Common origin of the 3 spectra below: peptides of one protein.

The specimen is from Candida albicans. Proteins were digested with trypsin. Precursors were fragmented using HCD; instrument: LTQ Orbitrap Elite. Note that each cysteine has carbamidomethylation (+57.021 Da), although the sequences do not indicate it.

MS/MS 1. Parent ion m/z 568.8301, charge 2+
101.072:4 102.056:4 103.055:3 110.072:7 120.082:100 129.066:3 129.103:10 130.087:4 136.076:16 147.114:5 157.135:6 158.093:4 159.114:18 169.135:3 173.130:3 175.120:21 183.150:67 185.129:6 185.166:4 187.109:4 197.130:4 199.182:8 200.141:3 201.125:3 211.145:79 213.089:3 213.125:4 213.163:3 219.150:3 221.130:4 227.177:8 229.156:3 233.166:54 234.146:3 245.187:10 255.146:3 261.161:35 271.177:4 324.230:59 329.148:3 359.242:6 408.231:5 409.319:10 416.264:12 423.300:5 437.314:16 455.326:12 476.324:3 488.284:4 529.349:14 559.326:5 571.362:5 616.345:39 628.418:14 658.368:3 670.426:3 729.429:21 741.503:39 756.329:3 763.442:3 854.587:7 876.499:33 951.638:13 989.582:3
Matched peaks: Imm-E (102.06) | Imm-F (120.08) | y(1)-NH3 (158.09) | y(1) (175.12) | a(2) (233.17) | b(2) (261.16) | y(2)-NH3 (271.18) | internal GAEA (329.15) | y(3) (359.24) | b(3) (408.23) | y(4) (488.28) | y(5) (559.33) | y(6) (616.35) | y(7) (729.43) | y(8) (876.50) | y(9) (989.58)
Best candidate: FLFLGAEALR (confidence 99%)

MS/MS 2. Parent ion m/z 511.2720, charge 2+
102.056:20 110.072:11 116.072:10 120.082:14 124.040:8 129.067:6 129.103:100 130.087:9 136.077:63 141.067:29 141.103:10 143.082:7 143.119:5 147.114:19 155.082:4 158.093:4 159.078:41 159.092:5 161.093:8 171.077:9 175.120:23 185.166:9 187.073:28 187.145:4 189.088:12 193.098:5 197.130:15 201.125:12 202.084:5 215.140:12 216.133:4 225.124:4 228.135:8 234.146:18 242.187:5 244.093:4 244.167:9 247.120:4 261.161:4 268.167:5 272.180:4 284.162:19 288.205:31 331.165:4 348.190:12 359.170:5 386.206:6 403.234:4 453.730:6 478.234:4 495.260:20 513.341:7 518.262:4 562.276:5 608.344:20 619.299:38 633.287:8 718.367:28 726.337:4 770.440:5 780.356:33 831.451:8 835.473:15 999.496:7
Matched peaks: Imm-E (102.06) | Imm-F (120.08) | y(1)-H2O (129.10) | y(1)-NH3 (130.09) | y(1) (147.11) | a(2) (159.08) | b(2) (187.07) | y(2)-H2O (216.13) | internal GGI (228.14) | y(2) (234.15) | b(3) (244.09) | y(3)-NH3 (331.17) | y(3) (348.19) | y(4)-NH3 (478.23) | y(4) (495.26) | y(5) (608.34) | y(8) (835.47)
Best candidate: GEGGIIFNSK (confidence 99%)

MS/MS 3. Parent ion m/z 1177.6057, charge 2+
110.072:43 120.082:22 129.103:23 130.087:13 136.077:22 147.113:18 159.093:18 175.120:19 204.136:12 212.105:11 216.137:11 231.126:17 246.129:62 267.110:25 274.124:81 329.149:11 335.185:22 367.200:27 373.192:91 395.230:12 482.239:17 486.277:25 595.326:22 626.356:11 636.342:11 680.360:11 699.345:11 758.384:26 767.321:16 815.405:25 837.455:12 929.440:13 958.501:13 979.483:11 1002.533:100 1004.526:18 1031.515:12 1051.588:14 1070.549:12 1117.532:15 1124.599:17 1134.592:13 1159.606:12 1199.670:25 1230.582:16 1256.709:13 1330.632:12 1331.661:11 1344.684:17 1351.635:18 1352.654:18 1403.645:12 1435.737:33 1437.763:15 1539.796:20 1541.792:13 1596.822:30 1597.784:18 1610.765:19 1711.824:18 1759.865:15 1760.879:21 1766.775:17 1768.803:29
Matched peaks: Imm-H (110.07) | Imm-F (120.08) | y(1)-H2O (129.10) | y(1)-NH3 (130.09) | Imm-Y (136.08) | y(1) (147.11) | b(2) (216.14) | b(3)-H2O (335.19) | y(3) (395.23) | b(4) (482.24) | b(5) (595.33) | b(6) (758.38) | b(7) (815.41) | y(9) (929.44) | y(11) (1117.53) | b(10) (1124.60) | y(12) (1230.58) | b(15) (1539.80) | y(16) (1596.82) | y(17) (1759.87) | y(17) 13C (1760.88)
Best candidate: SKHELYGPVILSTGGYAADFTK (confidence 99%)

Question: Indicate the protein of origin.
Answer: Fumarate reductase (OSM2, Q5AKX2).

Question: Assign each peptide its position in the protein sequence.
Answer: SKHELYGPVILSTGGYAADFTK (190-211), FLFLGAEALR (278-287), GEGGIIFNSK (288-297).

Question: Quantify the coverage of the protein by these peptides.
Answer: Of 648 residues, they cover 42 (6%).